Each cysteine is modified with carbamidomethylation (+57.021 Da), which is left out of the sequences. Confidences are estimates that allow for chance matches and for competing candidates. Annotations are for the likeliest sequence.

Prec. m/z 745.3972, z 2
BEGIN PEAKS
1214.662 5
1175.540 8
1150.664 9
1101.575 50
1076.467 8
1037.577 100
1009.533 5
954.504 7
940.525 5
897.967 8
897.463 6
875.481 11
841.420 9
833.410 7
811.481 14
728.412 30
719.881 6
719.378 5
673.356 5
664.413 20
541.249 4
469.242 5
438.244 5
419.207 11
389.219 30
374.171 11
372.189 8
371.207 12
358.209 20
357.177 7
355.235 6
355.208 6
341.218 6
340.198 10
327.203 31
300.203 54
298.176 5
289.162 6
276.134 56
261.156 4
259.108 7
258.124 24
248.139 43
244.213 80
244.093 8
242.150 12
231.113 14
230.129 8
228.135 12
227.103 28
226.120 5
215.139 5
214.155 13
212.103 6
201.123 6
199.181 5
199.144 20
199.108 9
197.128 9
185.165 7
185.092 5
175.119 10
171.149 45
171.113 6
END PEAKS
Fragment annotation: y1 = 175.119 | y3 = 419.207 | y6 = 728.412 | y7 = 875.481 | y7²⁺ = 438.244 | y9 = 1101.575 | y10 = 1214.662 | b2 = 276.134 | b3 = 389.219 | y3-CH4SO = 355.208 | y6-CH4SO = 664.413 | y7-CH4SO = 811.481 | y8-CH4SO = 940.525 | y9-CH4SO = 1037.577 | y10-CH4SO = 1150.664 | b2-H2O = 258.124 | b2-NH3 = 259.108 | b3-H2O = 371.207 | b3-NH3 = 372.189 | b4-NH3 = 469.242 | b7-H2O = 841.420 | a2 = 248.139 | PEF internal = 374.171
Match: QFIPEFPVIPM[+15.9949]R, probability 99%
Monoisotopic mass: 1488.7799 Da
Intensity explained: 48%
Neutral mass: 1488.780 Da

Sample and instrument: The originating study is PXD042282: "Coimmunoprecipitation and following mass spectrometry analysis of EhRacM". The biological material was derived from Entamoeba histolytica HM-1:IMSS. Sample details: strain: HM-1:IMSS; material: trophozoites; genotype: HA-EhRacM overexpression; treatment: DSP crosslinking; medium: BIS medium; extract: anti-HA co-immunoprecipitation eluate. Peptides were produced with trypsin as the protease. Data were collected on Orbitrap Fusion Lumos.